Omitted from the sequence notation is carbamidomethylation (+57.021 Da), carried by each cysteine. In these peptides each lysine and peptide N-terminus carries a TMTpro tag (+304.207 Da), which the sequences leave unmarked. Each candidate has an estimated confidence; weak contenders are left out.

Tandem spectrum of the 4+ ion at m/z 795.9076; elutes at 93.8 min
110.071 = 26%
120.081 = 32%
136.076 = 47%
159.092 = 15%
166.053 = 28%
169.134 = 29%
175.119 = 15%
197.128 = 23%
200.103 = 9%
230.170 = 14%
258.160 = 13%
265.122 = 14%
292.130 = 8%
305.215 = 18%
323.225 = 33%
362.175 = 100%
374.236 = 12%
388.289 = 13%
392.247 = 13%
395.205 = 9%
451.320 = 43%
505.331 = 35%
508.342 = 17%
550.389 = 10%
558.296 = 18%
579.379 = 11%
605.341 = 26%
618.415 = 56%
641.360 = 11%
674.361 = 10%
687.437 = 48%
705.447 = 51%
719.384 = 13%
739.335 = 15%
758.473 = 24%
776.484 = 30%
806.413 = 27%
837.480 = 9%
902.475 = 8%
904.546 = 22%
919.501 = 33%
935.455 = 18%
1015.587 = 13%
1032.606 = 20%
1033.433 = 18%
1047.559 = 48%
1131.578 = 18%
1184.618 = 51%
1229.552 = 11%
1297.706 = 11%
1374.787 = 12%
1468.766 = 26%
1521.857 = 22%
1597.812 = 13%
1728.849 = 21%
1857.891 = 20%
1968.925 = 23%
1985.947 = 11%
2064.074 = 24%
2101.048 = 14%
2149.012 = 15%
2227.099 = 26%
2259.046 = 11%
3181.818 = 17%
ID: SLLSAQQYQEMEGNLHQLSNPLGYR
ID confidence: secure
Modifications: only the fixed ones
Chemical formula: C132[13C]7H219N37[15N]2O44S
Monoisotopic mass: 3179.5994 Da
Explained intensity: 54%
Backbone bonds with an ion: 21 of 24
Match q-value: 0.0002
From protein: Prickle planar cell polarity protein 2 (Prickle2, A0ABK0LLG8)
Protein positions: 610-634
Organism: Rattus norvegicus
Measured neutral mass: 3179.601 Da
Residues whose order the peaks leave open: G13-N14, P21-L22, G23-Y24
Matched peaks:
mz,ion
618.42,b3
1184.62,y10
705.45,b4
1047.56,y9
687.44,b4-H2O
136.08,immonium Y
505.33,b2
919.50,y8
776.48,b5
806.41,y7
110.07,immonium H
605.34,y5
1468.77,y13
758.47,b5-H2O
1968.93,y17-NH3
904.55,b6
1728.85,y15
1032.61,b7
1857.89,y16
305.22,whole tag
2149.01,y18
175.12,y1
719.38,y6
392.25,b1
1597.81,y14
1985.95,y17
1297.71,y11
2259.05,y19-H2O
200.10,internal AQ
395.21,y3
292.13,internal QY
902.48,y8-NH3

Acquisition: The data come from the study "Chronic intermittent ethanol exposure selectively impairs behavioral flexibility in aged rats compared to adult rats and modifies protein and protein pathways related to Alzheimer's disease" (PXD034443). The sample originates from Rattus norvegicus. Conditions of this sample: material: hippocampus; time: young adult (8 weeks old at start); tmt mix: ethanol gavage and water gavage rats; fraction: 7. Proteins were cut into peptides with trypsin. Run on Q Exactive HF.